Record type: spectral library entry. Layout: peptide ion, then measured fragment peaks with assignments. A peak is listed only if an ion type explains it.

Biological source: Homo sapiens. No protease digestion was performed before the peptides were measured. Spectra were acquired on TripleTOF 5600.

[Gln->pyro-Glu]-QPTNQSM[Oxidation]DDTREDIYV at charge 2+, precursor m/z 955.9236
• 136.0760:100 "immonium Y"
• 209.0960:35 "b2"
• 281.1500:59 "y2"
• 424.1870:39 "b4"
• 502.2260:19 "internal DTRE"
• 552.2350:29 "b5"
• 639.2760:23 "b6"
• 801.3430:19 "y13++"
• 895.4530:25 "y7"
• 1010.4920:17 "y8"
• 1125.5150:23 "y9"
• 1359.5861:24 "y11"
• 1453.5900:53 "b13-CH4SO"
• 1487.6379:16 "y12"
• 1499.5490:30 "b13-H2O"
Match confidence: 0.90

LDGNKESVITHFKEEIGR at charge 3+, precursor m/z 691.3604
• 110.0730:36 "immonium H"
• 286.1380:19 "b3"
• 345.2200:20 "y3"
• 603.3020:18 "y5"
• 615.3190:22 "y16+++"
• 731.4120:69 "y6"
• 772.9140:27 "y13++"
• 836.9460:20 "y14++"
• 855.4170:31 "b15-H2O++"
• 878.4730:100 "y7"
• 956.4860:27 "b9"
• 1015.5250:54 "y8"
• 1098.5870:17 "y9-H2O"
• 1116.5800:17 "y9"
• 1843.9810:30 "y16"
Match confidence: 0.99

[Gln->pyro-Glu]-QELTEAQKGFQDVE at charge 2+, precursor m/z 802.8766
• 148.0620:31 "y1"
• 247.1250:21 "y2"
• 326.1710:19 "a3"
• 354.1670:33 "b3"
• 437.2030:100 "b4-H2O"
• 455.2150:64 "b4"
• 566.2410:90 "b5-H2O"
• 584.2530:23 "b5"
• 637.2850:40 "y5"
• 655.2950:22 "b6"
• 822.4070:18 "y7"
• 933.4330:20 "y8-NH3"
• 968.4670:25 "b9"
• 1021.4970:34 "y9"
• 1115.5341:22 "b10"
• 1132.5240:18 "y10-H2O"
• 1150.5470:18 "y10"
• 1243.5940:23 "b11"
• 1358.6210:48 "b12"
Match confidence: 0.99

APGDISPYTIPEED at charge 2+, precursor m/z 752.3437
• 245.0800:28 "y2-H2O"
• 270.1090:25 "internal PGD"
• 341.1520:14 "b4"
• 356.1490:44 "internal PEE"
• 392.1250:18 "y3"
• 454.2340:16 "b5"
• 471.1700:22 "y4-H2O"
• 489.1830:100 "y4"
• 541.2570:18 "b6"
• 884.4080:14 "b9-H2O"
• 902.4270:21 "b9"
• 997.4980:30 "b10-H2O"
• 1015.5130:78 "b10"
• 1241.6140:16 "b12"
Match confidence: 0.99